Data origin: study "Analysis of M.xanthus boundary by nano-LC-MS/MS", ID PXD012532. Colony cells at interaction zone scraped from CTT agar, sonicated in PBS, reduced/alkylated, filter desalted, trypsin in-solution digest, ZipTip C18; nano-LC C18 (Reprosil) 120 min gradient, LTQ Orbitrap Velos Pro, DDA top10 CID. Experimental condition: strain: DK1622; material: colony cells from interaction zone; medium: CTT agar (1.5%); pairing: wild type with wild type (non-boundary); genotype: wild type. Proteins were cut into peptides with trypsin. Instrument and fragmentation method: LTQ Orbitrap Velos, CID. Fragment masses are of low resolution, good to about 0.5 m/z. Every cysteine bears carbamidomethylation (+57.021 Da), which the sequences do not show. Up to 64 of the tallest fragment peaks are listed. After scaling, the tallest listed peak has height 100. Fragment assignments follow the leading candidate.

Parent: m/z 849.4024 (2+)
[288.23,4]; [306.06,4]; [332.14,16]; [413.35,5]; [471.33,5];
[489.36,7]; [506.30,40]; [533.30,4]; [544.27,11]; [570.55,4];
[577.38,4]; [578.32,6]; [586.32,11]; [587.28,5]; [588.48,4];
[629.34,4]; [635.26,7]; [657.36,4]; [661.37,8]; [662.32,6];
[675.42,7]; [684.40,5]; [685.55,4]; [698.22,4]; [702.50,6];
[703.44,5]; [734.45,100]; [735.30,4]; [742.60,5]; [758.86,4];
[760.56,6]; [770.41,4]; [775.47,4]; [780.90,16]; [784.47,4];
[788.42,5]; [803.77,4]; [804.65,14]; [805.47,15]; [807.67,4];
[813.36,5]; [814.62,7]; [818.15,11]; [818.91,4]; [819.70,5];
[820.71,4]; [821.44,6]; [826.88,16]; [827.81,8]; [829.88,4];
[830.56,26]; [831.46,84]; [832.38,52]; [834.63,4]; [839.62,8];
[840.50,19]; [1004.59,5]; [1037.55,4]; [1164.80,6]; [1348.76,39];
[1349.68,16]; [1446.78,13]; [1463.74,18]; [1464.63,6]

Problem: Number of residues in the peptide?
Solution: 16 amino acid residues.

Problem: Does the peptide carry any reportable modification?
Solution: No.

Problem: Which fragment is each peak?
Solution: a5 = 506.30, y13 = 1348.76, precursor-H2O++ = 840.50, y14 = 1463.74, b3-H2O = 332.14, y15++ = 780.90, y13 isotope = 1349.68, y14-NH3 = 1446.78, y6-H2O = 586.32, y7 = 661.37, y14 isotope = 1464.63, y10 = 1004.59, b9 = 1037.55, y5 = 533.30

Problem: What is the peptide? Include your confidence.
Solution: HPDAICTLEGAGATER [0.99]